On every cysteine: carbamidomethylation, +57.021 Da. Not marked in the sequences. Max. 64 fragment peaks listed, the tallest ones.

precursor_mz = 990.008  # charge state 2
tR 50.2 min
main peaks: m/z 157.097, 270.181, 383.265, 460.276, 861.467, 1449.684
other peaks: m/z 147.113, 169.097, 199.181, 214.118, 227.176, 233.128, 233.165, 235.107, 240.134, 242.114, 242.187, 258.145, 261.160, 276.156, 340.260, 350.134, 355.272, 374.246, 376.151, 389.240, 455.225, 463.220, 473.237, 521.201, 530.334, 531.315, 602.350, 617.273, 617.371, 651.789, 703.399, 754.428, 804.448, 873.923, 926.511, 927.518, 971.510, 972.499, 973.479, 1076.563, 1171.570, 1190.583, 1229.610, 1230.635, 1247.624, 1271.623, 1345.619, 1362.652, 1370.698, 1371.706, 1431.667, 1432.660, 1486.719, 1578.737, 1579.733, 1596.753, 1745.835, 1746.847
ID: (+43.01)-LLLFSDGNSQGTTAAAIEK (good)
Formula: C85H139N23O31; Matched intensity: 87%; Cleavages seen: 16 of 18; Observed mass: 1978.001 Da; Stretches of unproven order: G7-N8, S9-Q10
Labelled peaks: 270.181 -> b2; 383.265 -> b3; 157.097 -> b1; 861.467 -> y9; 1449.684 -> y15; 460.276 -> y4; 389.240 -> y3; 276.156 -> y2; 1596.753 -> y16; 258.145 -> y2-H2O; 531.315 -> y5; 1247.624 -> y13; 1076.563 -> y11; 1362.652 -> y14; 602.350 -> y6; 703.399 -> y7; 227.176 -> LL internal; 1432.660 -> y15-NH3; 530.334 -> b4; 199.181 -> LL-CO internal; 972.499 -> y10-NH3; 242.187 -> a2; 147.113 -> y1; 233.165 -> LF-CO internal; 1579.733 -> y16-NH3; 804.448 -> y8; 1431.667 -> b14-NH3; 261.160 -> LF internal; 355.272 -> a3; 1578.737 -> y16-H2O; 214.118 -> AAA internal; 235.107 -> FS internal; 971.510 -> y10-H2O; 374.246 -> LLF internal; 617.371 -> b5; 463.220 -> LFSD internal; 1229.610 -> y13-H2O; 1345.619 -> y14-NH3; 350.134 -> FSD internal

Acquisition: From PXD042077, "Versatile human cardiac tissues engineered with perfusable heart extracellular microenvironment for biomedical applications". Organism of origin: Sus scrofa domesticus. Sample conditions: material: decellularized heart extracellular matrix hydrogel. Digestion enzyme: trypsin. Fragmentation was carried out by HCD, with Q Exactive HF as the instrument.